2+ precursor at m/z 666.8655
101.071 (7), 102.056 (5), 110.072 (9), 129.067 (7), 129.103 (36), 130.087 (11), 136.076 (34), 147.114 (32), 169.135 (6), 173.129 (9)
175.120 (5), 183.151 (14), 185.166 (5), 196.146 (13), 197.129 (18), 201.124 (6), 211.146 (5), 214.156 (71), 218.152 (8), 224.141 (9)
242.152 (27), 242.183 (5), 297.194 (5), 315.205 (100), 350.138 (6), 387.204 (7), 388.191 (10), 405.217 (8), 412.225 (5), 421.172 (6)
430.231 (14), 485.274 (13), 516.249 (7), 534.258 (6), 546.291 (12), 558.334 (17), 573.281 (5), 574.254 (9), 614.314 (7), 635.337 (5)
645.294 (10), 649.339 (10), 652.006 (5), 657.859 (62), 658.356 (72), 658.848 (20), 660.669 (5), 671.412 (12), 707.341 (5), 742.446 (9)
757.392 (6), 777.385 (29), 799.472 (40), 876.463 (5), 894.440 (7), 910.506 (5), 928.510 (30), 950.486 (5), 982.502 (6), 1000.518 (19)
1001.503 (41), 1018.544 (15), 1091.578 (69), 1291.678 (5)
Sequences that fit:
1. QIYEGAIKDPAK - near certain, 99%
Chemical formula: C60H97N15O19; Precursor error: +5.9 ppm; Backbone bonds with an ion: 10 of 11; Organism: Acididesulfobacillus acetoxydans; Measured neutral mass: 1331.716 Da; Termini: one end was not made by the enzyme; Order taken from the database: Q1-I2
Fragment ions: 101.071 a1 | 102.056 immonium E | 129.067 GA internal | 129.103 y1-H2O | 130.087 y1-NH3 | 136.076 immonium Y | 147.114 y1 | 201.124 y2-NH3 | 214.156 a2 | 218.152 y2 | 224.141 b2-H2O | 242.152 b2 | 297.194 y3-H2O | 315.205 y3 | 350.138 YEG internal | 387.204 b3-H2O | 388.191 b3-NH3 | 405.217 b3 | 412.225 y4-H2O | 421.172 YEGA internal | 430.231 y4 | 516.249 b4-H2O | 534.258 b4 | 546.291 y10^2+ | 558.334 y5 | 574.254 b5-NH3 | 645.294 b6-NH3 | 657.859 parent-H2O^2+ | 658.356 parent-NH3^2+ | 671.412 y6 | 742.446 y7 | 757.392 b7-H2O | 799.472 y8 | 910.506 y9-H2O | 928.510 y9 | 1000.518 b9-H2O | 1001.503 b9-NH3 | 1091.578 y10

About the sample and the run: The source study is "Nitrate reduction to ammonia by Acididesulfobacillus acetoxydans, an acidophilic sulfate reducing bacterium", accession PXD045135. The sample under study is from Acididesulfobacillus acetoxydans. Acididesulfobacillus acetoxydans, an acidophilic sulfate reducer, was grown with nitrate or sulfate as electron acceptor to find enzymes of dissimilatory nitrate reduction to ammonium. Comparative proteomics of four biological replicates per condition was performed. The proteins had been digested by trypsin. For these measurements the instrument was Orbitrap Exploris 480 and fragmentation was done by HCD.